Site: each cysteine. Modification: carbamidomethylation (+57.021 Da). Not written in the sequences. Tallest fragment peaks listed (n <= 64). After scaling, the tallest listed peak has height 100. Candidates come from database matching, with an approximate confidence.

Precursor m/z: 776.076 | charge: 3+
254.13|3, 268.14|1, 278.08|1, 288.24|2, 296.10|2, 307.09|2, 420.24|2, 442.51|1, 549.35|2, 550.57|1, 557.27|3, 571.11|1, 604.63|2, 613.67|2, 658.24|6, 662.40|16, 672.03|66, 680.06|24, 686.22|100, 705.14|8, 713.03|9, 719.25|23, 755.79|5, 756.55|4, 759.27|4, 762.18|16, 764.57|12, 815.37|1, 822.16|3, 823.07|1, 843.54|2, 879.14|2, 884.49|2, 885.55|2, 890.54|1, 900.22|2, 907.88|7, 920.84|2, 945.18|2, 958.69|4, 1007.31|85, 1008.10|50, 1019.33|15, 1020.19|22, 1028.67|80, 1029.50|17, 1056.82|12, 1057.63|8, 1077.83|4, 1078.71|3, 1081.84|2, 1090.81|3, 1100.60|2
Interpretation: [+42.0106]-ATVPCLAEKLTSELITHICK
Certainty: leaning
Measured neutral mass: 2325.206 Da
Explained peaks:
557.27 → y4
658.24 → y5
822.16 → y14^2
958.69 → y16^2
1007.31 → y17^2
672.03 → y17^3
1056.82 → y18^2
885.55 → b16^2
1090.81 → b19^2
713.03 → b13-H2O^2 or y12-H2O^2

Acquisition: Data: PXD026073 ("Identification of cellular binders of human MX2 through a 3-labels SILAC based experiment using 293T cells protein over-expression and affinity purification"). Organism of origin: Homo sapiens. Recorded for this sample: strain: 293T; material: cell lysate; extract: streptavidin affinity purification. Digestion protease: trypsin. These spectra were measured on LTQ Orbitrap Velos. Low-resolution MS/MS; allow 0.5 m/z on fragment masses.